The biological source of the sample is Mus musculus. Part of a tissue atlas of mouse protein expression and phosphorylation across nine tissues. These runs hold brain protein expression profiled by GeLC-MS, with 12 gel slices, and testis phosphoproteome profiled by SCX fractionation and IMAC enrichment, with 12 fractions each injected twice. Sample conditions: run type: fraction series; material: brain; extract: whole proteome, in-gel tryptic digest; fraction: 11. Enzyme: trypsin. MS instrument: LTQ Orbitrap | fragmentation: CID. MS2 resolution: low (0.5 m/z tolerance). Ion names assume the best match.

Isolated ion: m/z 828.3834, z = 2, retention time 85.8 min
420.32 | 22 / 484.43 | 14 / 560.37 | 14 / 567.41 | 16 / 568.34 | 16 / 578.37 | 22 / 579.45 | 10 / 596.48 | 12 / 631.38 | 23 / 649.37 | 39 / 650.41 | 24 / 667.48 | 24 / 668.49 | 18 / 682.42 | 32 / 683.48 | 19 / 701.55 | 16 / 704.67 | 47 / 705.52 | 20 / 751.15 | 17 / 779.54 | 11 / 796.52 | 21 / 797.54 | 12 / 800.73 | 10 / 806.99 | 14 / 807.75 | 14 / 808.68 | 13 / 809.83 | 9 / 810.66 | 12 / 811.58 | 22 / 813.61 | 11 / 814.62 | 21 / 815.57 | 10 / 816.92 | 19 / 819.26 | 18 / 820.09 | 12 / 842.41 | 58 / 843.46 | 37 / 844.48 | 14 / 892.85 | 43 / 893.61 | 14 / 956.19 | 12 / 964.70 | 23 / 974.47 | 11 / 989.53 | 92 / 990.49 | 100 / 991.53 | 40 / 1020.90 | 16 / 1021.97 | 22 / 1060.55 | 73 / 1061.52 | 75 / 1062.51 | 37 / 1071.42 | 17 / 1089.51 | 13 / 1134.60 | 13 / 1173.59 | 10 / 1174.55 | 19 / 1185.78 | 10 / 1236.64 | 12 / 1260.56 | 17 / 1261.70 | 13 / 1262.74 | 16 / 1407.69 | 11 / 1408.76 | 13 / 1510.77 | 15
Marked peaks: [(420.32, "y(3)"), (567.41, "y(4)"), (682.42, "y(5)"), (842.41, "y(6)"), (989.53, "y(7)"), (1060.55, "y(8)"), (1173.59, "y(9)"), (1260.56, "y(10)"), (1407.69, "y(11)"), (704.67, "y(11)(2+)"), (596.48, "b(5)"), (667.48, "b(6)"), (814.62, "b(7)"), (974.47, "b(8)"), (1089.51, "b(9)"), (1236.64, "b(10)"), (578.37, "b(5)-H2O"), (649.37, "b(6)-H2O"), (796.52, "b(7)-H2O"), (568.34, "a(5)"), (579.45, "b(5)-H2O 13C"), (797.54, "b(7)-H2O 13C"), (815.57, "b(7) 13C"), (843.46, "y(6) 13C"), (1261.70, "y(10) 13C")]
Proposed sequence: TFFSLAFC[+57.0215]DFC[+57.0215]LK, probability 99%
Elemental formula: C78H110N16O20S2; Matched intensity: 44%; Cleavages seen: 9 of 12; Source protein: Serine/threonine-protein kinase A-Raf (Araf, P04627); Location: 105-117; Taxon: Mus musculus; Neutral mass: 1654.752 Da